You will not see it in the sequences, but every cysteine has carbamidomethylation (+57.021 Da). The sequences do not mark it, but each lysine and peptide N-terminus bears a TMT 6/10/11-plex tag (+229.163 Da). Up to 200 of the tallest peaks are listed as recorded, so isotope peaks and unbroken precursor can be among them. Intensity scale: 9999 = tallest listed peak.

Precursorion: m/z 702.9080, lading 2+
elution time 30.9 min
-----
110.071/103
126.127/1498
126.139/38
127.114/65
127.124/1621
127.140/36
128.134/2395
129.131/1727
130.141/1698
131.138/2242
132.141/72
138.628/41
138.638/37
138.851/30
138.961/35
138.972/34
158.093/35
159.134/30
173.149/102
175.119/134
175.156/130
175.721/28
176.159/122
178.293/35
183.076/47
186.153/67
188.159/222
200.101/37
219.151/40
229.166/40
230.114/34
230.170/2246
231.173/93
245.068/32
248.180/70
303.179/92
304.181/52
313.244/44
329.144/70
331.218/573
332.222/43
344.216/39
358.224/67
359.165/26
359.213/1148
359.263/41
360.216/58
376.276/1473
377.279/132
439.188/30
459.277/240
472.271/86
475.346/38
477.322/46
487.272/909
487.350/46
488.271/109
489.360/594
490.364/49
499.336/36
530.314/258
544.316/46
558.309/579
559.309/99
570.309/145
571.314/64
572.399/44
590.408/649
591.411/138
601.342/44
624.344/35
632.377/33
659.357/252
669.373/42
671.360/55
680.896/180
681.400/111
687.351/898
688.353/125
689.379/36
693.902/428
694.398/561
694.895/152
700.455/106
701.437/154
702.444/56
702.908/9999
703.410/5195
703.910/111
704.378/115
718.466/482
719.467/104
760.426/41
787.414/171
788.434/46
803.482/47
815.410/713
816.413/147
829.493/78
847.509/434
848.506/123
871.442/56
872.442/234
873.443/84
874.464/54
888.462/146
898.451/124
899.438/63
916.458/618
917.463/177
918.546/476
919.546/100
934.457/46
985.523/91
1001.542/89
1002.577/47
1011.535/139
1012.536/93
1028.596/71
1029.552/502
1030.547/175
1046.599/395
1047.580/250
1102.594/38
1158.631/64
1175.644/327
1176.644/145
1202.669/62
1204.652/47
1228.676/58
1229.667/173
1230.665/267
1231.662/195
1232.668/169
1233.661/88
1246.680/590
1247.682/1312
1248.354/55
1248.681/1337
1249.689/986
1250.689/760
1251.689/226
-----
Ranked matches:
1. EQAEQTLK 99%
Theoretical neutral mass: 1403.8026 Da; Bond coverage: 7 of 7; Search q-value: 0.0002; Observed mass: 1403.801 Da; Residues the ladder does not order: none
Assignments: 702.908 = parent^2+, 703.410 = parent^2+ iso1, 128.134 = reporter, 230.170 = whole tag, 131.138 = reporter, 129.131 = reporter, 130.141 = reporter, 127.124 = reporter, 126.127 = reporter, 376.276 = y1, 359.213 = b1, 487.272 = b2, 687.351 = b4, 815.410 = b5, 590.408 = y3, 916.458 = b6, 489.360 = y2, 558.309 = b3, 331.218 = a1, 694.398 = parent-17^2+, 718.466 = y4, 918.546 = y6, 847.509 = y5, 693.902 = parent-18^2+, 1046.599 = y7, 530.314 = a3, 659.357 = a4, 459.277 = a2, 917.463 = b6 iso1, 787.414 = a5, 694.895 = parent-17^2+ iso1, 816.413 = b5 iso1, 888.462 = a6, 1011.535 = b7-18, 591.411 = y3 iso1, 377.279 = y1 iso1, 688.353 = b4 iso1, 898.451 = b6-18, 848.506 = y5 iso1, 703.910 = parent^2+ iso2, 488.271 = b2 iso1, 700.455 = y4-18, 719.467 = y4 iso1, 919.546 = y6 iso1, 559.309 = b3 iso1, 1012.536 = b7-18 iso1, 231.173 = whole tag iso1, 829.493 = y5-18, 132.141 = reporter iso1, 1028.596 = y7-18, 329.144 = internal QAE, 899.438 = b6-17, 360.216 = b1 iso1, 490.364 = y2 iso1, 572.399 = y3-18, 332.222 = a1 iso1, 200.101 = internal QA, 127.140 = reporter, 230.114 = internal QT

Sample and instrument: The study's record names Homo sapiens and Mus musculus. Peptides were generated by digestion with trypsin. Spectra were acquired by HCD fragmentation.